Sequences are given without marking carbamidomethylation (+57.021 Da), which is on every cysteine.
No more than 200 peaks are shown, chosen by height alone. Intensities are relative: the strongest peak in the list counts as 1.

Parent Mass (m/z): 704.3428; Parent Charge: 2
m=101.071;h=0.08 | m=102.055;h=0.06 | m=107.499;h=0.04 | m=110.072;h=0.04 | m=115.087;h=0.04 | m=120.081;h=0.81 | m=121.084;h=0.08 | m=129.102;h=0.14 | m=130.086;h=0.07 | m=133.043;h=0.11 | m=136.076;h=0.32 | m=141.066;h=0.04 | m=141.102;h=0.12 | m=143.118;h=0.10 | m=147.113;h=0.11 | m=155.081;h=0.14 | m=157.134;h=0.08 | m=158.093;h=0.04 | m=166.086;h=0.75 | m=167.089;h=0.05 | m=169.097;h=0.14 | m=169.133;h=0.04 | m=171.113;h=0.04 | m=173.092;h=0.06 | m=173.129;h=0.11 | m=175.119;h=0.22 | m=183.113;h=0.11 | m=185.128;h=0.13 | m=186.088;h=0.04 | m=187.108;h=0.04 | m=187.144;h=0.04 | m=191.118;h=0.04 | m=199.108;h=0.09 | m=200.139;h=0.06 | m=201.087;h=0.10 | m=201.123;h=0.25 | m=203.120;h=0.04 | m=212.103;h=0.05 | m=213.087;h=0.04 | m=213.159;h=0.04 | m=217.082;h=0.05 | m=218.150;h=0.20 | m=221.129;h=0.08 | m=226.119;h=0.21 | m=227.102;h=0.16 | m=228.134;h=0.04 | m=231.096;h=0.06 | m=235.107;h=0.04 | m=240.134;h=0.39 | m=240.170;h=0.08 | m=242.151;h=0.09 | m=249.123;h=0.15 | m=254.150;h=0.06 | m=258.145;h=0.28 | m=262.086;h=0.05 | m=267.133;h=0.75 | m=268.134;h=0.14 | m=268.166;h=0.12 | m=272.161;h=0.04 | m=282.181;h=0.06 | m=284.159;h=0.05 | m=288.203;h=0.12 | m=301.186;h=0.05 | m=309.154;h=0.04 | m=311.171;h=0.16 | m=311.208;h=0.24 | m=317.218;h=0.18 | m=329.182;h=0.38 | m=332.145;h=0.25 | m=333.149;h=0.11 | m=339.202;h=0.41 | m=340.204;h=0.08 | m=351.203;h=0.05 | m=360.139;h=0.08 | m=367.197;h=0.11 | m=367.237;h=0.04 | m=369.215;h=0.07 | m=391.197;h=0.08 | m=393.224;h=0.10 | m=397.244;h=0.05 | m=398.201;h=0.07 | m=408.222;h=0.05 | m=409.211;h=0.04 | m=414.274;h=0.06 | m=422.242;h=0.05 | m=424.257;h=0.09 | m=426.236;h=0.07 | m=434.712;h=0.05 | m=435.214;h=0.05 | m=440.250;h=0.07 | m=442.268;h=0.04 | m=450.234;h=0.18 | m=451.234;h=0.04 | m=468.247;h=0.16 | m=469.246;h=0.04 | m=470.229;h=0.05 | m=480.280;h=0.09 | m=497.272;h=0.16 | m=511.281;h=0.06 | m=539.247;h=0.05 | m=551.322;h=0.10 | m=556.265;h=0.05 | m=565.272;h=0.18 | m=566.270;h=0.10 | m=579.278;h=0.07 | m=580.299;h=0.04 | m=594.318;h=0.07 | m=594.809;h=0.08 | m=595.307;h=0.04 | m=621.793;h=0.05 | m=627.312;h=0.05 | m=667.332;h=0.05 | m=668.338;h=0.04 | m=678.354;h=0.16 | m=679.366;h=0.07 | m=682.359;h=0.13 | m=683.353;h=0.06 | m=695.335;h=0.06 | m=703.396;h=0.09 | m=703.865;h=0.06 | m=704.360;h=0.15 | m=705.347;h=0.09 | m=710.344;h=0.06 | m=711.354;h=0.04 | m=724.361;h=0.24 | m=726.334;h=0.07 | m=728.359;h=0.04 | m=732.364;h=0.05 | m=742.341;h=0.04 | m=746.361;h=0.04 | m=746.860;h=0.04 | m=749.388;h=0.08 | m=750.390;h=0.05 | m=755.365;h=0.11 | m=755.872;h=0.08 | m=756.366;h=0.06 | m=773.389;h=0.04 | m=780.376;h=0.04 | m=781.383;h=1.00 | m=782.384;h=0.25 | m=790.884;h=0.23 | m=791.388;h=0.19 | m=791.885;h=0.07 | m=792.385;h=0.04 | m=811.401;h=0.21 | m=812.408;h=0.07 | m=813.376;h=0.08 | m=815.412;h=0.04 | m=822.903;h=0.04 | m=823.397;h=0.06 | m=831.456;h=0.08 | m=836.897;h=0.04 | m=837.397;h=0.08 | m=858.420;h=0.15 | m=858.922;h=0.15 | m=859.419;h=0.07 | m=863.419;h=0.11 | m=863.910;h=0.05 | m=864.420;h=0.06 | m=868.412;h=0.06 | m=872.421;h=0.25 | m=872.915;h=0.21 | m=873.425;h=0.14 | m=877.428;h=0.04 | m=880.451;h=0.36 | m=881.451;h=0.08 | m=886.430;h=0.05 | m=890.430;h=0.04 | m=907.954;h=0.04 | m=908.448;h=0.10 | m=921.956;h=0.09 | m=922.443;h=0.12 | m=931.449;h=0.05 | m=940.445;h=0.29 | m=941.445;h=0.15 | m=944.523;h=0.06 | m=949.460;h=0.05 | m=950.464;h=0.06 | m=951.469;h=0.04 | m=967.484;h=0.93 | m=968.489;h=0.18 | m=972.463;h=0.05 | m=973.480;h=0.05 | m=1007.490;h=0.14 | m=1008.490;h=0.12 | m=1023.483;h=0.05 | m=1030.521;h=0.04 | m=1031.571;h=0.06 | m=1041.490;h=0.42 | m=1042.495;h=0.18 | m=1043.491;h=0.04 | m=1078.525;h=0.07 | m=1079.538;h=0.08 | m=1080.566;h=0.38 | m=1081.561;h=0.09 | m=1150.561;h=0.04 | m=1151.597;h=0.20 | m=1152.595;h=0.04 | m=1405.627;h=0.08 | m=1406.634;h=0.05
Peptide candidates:
1. [Gln->pyro-Glu]-QGVVTEEMAYVAK (99%)
Mods: cyclisation to pyroglutamate on the N-terminus
Calculated monoisotopic mass: 1406.6752 Da
Explained intensity: 22%
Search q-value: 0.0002
Neutral mass: 1406.671 Da
Order not shown by the fragments: Q1-V4
Ions assigned: 101.071 immonium Q; 102.055 immonium E; 129.102 y1-H2O; 130.086 y1-NH3; 136.076 immonium Y; 141.066 a2; 147.113 y1; 200.139 y2-H2O; 201.123 y2-NH3; 218.150 y2; 240.134 a3; 317.218 y3; 339.202 a4; 340.204 a4 M+1; 360.139 internal TEE; 367.197 b4; 440.250 a5; 450.234 b5-H2O; 451.234 b5-H2O M+1; 468.247 b5; 469.246 b5 M+1; 480.280 y4; 551.322 y5; 579.278 b6-H2O; 682.359 y6; 695.335 precursor-H2O(2+); 726.334 b7; 811.401 y7; 812.408 y7 M+1; 922.443 y8-H2O; 940.445 y8; 941.445 y8 M+1; 1023.483 y9-H2O; 1041.490 y9; 1042.495 y9 M+1; 1043.491 y9 M+2
Looks chimeric with: GSIALSVGGSYELR, charge 2, m/z 704.87; its peaks: 175.119 y1; 258.145 b3; 288.203 y2; 329.182 b4; 442.268 b5; 724.361 y6; 781.383 y7; 880.451 y8; 967.484 y9; 1080.566 y10

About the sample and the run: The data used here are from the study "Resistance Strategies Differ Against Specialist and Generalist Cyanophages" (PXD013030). Recorded for this sample: organism: Synechococcus; treatment: uninfected. Peptides were produced with trypsin as the protease. Note that the data were acquired on Q Exactive with HCD fragmentation.